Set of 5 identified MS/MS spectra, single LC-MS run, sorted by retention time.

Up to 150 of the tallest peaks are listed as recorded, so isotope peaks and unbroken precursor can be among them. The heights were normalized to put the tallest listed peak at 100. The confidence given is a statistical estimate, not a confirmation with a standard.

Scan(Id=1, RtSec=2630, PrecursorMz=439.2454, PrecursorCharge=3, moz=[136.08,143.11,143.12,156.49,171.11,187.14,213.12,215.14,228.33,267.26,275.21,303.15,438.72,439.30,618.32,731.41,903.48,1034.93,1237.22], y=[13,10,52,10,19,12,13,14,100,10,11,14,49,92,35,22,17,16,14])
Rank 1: AVLEATLGEERK 0.90
Taxon: Kingella kingae
Marked peaks:
143.12  a2
618.32  y5
731.41  y6
171.11  b2
903.48  y8

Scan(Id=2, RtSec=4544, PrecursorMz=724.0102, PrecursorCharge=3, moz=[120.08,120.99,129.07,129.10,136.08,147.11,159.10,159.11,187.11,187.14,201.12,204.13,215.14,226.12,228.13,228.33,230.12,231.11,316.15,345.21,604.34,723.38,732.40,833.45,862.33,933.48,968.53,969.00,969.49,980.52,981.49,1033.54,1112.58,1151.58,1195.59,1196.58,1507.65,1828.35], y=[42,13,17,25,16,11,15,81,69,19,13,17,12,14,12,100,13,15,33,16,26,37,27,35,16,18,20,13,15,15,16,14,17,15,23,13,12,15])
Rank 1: QFNNDADGISGAFTQTVQTR 0.90
Taxon: Kingella kingae
Marked peaks:
120.08  imm. F
833.45  y7
732.40  y6
604.34  y5
1195.59  y11
862.33  b8
980.52  y8
1033.54  y9-H2O

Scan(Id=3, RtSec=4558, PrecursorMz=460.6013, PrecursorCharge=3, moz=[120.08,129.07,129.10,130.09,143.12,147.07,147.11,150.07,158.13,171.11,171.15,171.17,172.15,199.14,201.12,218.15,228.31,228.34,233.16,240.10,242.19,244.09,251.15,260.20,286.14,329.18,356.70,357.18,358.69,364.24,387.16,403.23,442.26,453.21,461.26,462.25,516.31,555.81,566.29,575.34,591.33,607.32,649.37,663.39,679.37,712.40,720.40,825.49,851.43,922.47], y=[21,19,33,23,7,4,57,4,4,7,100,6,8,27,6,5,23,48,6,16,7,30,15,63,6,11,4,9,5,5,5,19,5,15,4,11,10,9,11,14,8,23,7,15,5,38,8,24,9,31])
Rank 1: VVAGDILHLSDIK 0.99
Taxon: Kingella kingae
Marked peaks:
171.15  a2
260.20  y2
147.11  y1
712.40  y6
129.10  y1-H2O
244.09  int AGD
199.14  b2
825.49  y7
130.09  y1-NH3
129.07  int AG
403.23  b8++
251.15  int LH
453.21  int HLSD
575.34  y5
462.25  y4
555.81  y10++
357.18  int AGDI
172.15  a2 isotope
591.33  y11++
143.12  int VA-CO
171.11  int VA
242.19  a3
201.12  int LS
286.14  int GDI
364.24  int ILH
356.70  y6++

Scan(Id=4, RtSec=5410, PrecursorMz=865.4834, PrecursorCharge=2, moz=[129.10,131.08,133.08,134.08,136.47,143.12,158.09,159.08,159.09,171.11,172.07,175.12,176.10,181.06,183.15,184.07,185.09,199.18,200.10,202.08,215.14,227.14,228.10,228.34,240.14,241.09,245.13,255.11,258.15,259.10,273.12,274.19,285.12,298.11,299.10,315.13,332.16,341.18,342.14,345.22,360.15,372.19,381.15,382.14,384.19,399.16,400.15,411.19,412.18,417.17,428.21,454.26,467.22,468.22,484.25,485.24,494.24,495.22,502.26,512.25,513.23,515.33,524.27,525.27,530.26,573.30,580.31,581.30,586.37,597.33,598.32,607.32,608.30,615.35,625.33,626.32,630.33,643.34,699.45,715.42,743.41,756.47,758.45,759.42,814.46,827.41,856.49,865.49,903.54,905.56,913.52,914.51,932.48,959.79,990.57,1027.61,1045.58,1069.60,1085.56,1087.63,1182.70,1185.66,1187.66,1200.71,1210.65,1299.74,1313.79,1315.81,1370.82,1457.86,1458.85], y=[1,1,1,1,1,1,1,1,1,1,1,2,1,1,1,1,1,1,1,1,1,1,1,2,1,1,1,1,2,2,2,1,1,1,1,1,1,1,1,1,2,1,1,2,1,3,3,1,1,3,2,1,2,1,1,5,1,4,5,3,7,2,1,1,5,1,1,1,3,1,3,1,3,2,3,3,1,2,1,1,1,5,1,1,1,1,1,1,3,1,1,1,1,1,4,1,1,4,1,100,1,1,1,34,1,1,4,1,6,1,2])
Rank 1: TGNSGILPSFGIAGLAVR 0.99
Taxon: Kingella kingae
Marked peaks:
1087.63  y11
1200.71  y12
513.23  b6-NH3
1370.82  y14
502.26  a6
530.26  b6
756.47  y8
990.57  y10
1313.79  y13
512.25  b6-H2O
626.32  b7-NH3
417.17  b5
400.15  b5-NH3
625.33  b7-H2O
586.37  y6
903.54  y9
399.16  b5-H2O
615.35  a7
643.34  b7
273.12  b3
175.12  y1
360.15  b4
258.15  int SGI
259.10  int GNS
515.33  y5
1458.85  y15 isotope
1182.70  y12-H2O
202.08  int NS
345.22  y3
1457.86  y15
159.08  b2
699.45  y7
342.14  b4-H2O
372.19  int NSGI
241.09  int GNS-H2O
332.16  a4
573.30  int PSFGIA
274.19  y2
255.11  b3-H2O
240.14  int SGI-H2O
143.12  int GI-CO
172.07  int GN
171.11  int GI
245.13  a3
185.09  int PS
158.09  y1-NH3
131.08  a2
184.07  int NS-H2O

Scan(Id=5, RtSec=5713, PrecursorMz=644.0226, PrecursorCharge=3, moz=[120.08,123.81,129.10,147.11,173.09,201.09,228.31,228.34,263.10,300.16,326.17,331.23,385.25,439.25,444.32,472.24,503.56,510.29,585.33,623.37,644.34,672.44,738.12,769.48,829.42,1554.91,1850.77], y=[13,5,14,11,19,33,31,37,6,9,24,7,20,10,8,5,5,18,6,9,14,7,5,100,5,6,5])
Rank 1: AELSAIDFNSLPLDLAIK 0.90
Taxon: Kingella kingae
Marked peaks:
769.48  y7
201.09  b2
326.17  int PLD
385.25  y7++
173.09  a2
510.29  int PLDLA
129.10  y1-H2O
120.08  imm. F
147.11  y1
439.25  int LPLD
300.16  int AID
623.37  int PLDLAI
444.32  y4
672.44  y6
331.23  y3
585.33  b6
263.10  int DF
829.42  b8-H2O
472.24  b5

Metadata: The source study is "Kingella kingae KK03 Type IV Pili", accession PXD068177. Material from Kingella kingae PYKK081 was analysed. Sample details: strain: KK03; genotype: wild type; material: purified type IV pili; medium: chocolate agar. Enzymatic digestion was performed using trypsin. Spectra were acquired on Orbitrap Exploris 480.